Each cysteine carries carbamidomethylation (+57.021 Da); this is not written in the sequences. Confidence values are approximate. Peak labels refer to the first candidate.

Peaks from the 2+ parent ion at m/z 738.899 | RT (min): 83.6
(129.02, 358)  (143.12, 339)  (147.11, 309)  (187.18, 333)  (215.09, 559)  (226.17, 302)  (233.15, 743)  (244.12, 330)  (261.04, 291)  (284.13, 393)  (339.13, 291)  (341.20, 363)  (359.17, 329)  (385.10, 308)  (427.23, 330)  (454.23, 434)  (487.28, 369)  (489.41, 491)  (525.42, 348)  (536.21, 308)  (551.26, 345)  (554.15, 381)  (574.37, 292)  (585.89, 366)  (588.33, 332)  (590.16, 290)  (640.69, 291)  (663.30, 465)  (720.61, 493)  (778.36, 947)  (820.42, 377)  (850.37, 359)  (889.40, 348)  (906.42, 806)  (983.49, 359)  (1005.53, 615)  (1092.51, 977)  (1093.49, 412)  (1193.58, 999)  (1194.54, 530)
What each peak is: {"y1": 147.11, "y7": 663.30, "y8": 778.36, "y9": 906.42, "y10": 1005.53, "y11": 1092.51, "y12": 1193.58, "b3": 284.13, "b4": 385.10, "y1-18": 129.02, "a2": 143.12, "b5-18 or y9^2": 454.23, "y11+i": 1093.49, "y12+i": 1194.54}
Peptide matches:
1) GLITSVQDTASSVAK	high
Formula: C62H109N17O24
Calculated mass: 1475.7831 Da
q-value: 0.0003
From protein: Plastid lipid associated protein CHRC (ChrC, Q0ZPA3)
Location: 259-273

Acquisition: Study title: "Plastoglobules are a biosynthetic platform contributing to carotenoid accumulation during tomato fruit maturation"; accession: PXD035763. Material from Solanum lycopersicum was analysed. Sample conditions: strain: Micro-Tom; material: fruit plastoglobules. Digestion of the proteins employed trypsin. Mass spectrometer used: Orbitrap Exploris 480. Fragments were measured at unit resolution, so match them within 0.5 m/z.